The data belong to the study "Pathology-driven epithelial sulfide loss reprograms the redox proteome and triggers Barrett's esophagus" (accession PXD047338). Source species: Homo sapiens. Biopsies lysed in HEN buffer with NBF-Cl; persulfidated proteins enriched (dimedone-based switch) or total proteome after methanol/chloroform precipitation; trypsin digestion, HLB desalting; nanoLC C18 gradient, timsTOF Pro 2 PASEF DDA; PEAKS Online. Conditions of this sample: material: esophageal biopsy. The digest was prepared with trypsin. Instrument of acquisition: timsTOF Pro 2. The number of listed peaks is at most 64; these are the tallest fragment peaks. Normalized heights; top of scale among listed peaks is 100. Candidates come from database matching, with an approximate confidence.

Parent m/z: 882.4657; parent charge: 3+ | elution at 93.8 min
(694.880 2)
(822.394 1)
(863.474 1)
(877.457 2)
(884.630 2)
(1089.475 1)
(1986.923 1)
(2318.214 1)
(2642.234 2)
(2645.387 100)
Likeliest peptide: VPDQGFIKFPEPGAIKVPEQGYTK (0.60) or something unlisted (0.40)
Neutral mass: 2644.375 Da
Marked peaks:
  822.39 y7
  2645.39 precursor